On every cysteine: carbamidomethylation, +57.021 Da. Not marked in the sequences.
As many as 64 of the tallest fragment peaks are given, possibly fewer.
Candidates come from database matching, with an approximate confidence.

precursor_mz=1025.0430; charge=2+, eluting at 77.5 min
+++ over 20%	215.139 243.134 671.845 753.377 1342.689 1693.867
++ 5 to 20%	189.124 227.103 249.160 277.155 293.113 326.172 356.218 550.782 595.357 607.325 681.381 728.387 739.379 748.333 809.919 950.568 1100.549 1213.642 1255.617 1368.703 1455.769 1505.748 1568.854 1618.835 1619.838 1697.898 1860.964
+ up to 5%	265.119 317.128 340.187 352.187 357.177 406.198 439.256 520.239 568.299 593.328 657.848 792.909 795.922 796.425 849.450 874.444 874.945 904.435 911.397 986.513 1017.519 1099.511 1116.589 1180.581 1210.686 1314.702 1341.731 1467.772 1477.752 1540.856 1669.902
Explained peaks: 189.124 y2 +IG | 352.187 y3 +Y | 1099.511 y10 | 1255.617 y11 +R | 1368.703 y12 +L | 1467.772 y13 +V | 1693.867 y15 +PE | 243.134 b2 +IE | 356.218 b3 +I | 681.381 b6 +PEV | 950.568 b8 +LR | 1210.686 b10 +PY | 1341.731 b11 +M | 1455.769 b13 +GG | 728.387 b13++ | 1568.854 b14 +L | 1697.898 b15 +E | 849.450 b15++ | 1860.964 b16 +Y | 215.139 a2 | 1540.856 a14 | 1669.902 a15 | 227.103 internal PE | 249.160 internal YI-CO | 265.119 internal EY-CO | 277.155 internal YI | 293.113 internal EY | 326.172 internal PEV | 340.187 internal EIP | 357.177 internal GGLE | 406.198 internal LEY | 439.256 internal IPEV | 595.357 internal PEVLR
Likeliest peptide: IEIPEVLRPYMGGLEYIG (0.99)
Modified residues: none; Calculated monoisotopic mass: 2048.0652 Da; Precursor mass error: +3.0 ppm; Matched intensity: 61%; Order not fixed by the main ion series: I1-E2, P4-E5, P9-Y10, I17-G18

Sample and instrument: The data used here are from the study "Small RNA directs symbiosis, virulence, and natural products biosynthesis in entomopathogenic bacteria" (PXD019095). Species of origin: Photorhabdus laumondii. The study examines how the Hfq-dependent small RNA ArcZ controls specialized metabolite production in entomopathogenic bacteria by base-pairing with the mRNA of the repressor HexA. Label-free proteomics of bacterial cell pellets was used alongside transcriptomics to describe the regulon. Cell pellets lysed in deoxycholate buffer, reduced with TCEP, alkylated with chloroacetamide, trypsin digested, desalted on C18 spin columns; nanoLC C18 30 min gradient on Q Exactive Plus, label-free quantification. The digestion used trypsin.